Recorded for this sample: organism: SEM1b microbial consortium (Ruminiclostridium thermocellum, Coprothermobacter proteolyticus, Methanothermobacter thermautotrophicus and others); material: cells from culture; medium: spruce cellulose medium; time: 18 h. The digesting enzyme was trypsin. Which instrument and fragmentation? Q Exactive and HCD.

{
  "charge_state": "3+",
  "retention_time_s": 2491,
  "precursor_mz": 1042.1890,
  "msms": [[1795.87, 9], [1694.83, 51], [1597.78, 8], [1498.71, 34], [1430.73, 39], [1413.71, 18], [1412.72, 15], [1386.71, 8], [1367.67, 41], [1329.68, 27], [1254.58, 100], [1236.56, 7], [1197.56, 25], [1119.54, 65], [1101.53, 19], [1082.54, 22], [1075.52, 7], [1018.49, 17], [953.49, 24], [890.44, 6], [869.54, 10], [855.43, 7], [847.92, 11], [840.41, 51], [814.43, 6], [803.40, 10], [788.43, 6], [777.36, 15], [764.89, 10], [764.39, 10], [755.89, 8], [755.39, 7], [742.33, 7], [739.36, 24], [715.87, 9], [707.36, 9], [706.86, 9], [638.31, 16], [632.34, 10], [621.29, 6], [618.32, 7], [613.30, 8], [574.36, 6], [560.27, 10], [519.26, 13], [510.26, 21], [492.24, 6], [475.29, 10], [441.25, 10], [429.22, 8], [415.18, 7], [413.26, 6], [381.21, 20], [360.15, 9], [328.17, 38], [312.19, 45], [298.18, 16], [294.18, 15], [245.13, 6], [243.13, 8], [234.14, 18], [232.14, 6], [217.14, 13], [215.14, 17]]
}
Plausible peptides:
#1 KAGFDLGNSQTPITPVMIGDEITTQEFSK [very high, 99%]
PTMs: none
Elemental formula: C137H218N34O47S
Calculated monoisotopic mass: 3123.5434 Da
Precursor mass error: +0.6 ppm
Share of listed intensity explained: 90%
Backbone bonds with an ion: 21 of 28
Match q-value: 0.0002
Organism: Coprothermobacter proteolyticus
Peak assignments: 215.14 internal-IT, 217.14 internal-MI-CO, 234.14 y2, 243.13 internal-EI, 245.13 internal-MI, 294.18 internal-TPI-H2O, 298.18 internal-TPV, 312.19 internal-TPI, 328.17 internal-PVM, 381.21 y3, 415.18 internal-IGDE, 429.22 internal-TPVM, 441.25 internal-PVMI, 492.24 y4-H2O, 510.26 y4, 519.26 b5, 560.27 b11^2, 613.30 internal-PVMIGD, 621.29 y5-NH3, 632.34 b6, 638.31 y5, 706.86 b14-H2O^2, 707.36 b14-NH3^2, 715.87 b14^2, 739.36 y6, 755.39 b15-H2O^2, 755.89 b15-NH3^2, 764.39 b15^2, 764.89 b15^2 isotope, 803.40 b8, 840.41 y7, 847.92 y15^2, 890.44 b9, 953.49 y8, 1018.49 b10, 1082.54 y9, 1101.53 b11-H2O, 1119.54 b11, 1197.56 y10, 1236.56 y11-H2O, 1254.58 y11, 1329.68 b13, 1367.67 y12, 1412.72 b14-H2O, 1413.71 b14-H2O isotope, 1430.73 b14, 1498.71 y13, 1597.78 y14, 1694.83 y15, 1795.87 y16